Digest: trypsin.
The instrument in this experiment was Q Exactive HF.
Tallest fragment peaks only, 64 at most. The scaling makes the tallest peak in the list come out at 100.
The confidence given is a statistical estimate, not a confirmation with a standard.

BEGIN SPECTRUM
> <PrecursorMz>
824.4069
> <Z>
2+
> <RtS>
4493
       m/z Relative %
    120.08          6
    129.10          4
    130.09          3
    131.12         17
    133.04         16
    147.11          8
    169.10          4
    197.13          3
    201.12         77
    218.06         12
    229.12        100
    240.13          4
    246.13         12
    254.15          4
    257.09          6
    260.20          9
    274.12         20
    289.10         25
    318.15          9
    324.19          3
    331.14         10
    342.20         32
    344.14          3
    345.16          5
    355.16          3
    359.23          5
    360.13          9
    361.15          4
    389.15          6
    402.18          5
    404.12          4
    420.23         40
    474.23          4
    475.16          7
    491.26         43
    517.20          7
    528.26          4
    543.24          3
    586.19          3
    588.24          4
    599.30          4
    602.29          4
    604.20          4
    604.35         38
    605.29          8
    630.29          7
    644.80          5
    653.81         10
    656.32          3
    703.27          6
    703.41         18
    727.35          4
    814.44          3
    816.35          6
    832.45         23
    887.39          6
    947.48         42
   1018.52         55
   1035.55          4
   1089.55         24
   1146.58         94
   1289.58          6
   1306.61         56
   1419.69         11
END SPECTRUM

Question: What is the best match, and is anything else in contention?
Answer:
1. DILC[+57.0215]GAADEVLAC[+57.0215]LK, 99%

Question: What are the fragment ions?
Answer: y1 147.11, y2 260.20, y3 420.23, y4 491.26, y5 604.35, y6 703.41, y7 832.45, y8 947.48, y9 1018.52, y10 1089.55, y11 1146.58, y12 1306.61, y12²⁺ 653.81, y13 1419.69, b2 229.12, b3 342.20, b6 630.29, b8 816.35, y1-H2O 129.10, y1-NH3 130.09, y4-NH3 474.23, y7-H2O 814.44, y12-NH3 1289.58, y12-H2O²⁺ 644.80, b3-H2O 324.19, a2 201.12, a6 602.29, internal C[+57.0215]G 218.06, internal LC[+57.0215]-CO 246.13, internal LC[+57.0215] 274.12, internal C[+57.0215]GA 289.10, internal LC[+57.0215]G 331.14, internal DEV 344.14, internal LAC[+57.0215] 345.16, internal C[+57.0215]GAA 360.13, internal LC[+57.0215]GA 402.18, immonium C(cam) 133.04

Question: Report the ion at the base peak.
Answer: You are looking at b2 at m/z 229.12, which corresponds to the first 2 residues (DI), charge 1+.

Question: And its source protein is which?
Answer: U5 small nuclear ribonucleoprotein 200 kDa helicase (LOC116302199, A0A6P8IKU8, Actinia tenebrosa), residues 129 to 143.

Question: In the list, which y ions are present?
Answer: y1, y2, y3, y4, y5, y6, y7, y8, y9, y10, y11, y12 and y13.

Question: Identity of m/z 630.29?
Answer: The peak at m/z 630.29 is assigned to b6, which represents the first 6 residues (DILCGA), charge 1+.